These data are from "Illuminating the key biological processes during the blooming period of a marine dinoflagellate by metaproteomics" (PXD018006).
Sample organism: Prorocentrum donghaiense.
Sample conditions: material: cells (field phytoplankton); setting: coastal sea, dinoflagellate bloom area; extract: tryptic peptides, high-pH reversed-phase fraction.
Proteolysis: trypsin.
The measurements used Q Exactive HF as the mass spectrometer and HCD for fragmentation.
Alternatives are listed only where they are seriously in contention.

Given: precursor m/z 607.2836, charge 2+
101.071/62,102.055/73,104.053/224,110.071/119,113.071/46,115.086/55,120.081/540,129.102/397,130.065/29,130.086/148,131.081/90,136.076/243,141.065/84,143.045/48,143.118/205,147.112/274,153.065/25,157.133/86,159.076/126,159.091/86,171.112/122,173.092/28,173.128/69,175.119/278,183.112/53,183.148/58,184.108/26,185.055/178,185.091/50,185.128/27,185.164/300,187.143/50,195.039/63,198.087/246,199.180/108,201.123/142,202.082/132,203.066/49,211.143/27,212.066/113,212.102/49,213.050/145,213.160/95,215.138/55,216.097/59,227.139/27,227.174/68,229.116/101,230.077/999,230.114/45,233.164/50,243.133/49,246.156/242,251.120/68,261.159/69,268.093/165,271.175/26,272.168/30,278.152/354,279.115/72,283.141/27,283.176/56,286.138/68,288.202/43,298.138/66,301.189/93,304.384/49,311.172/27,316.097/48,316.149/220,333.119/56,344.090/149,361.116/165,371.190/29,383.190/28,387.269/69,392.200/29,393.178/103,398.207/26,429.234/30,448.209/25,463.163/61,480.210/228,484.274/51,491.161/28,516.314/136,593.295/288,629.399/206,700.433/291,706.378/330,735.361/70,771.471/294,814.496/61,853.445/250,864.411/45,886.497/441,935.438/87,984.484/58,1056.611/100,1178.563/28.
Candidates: {"DNMFLLSDMK": "99%"}
Modified residues: none
Monoisotopic mass: 1212.5519 Da
Precursor mass error: +0.6 ppm
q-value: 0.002
Fragment assignments: 104.053 (immonium M), 120.081 (immonium F), 129.102 (y1-H2O), 130.086 (y1-NH3), 147.112 (y1), 202.082 (a2), 212.066 (b2-H2O), 213.050 (b2-NH3), 230.077 (b2), 278.152 (y2), 298.138 (internal-LSD-H2O), 316.149 (internal-LSD), 333.119 (a3), 344.090 (b3-NH3), 361.116 (b3), 392.200 (internal-MFL), 393.178 (y3), 429.234 (internal-LLSD), 480.210 (y4), 491.161 (b4-NH3), 593.295 (y5), 706.378 (y6), 853.445 (y7), 984.484 (y8)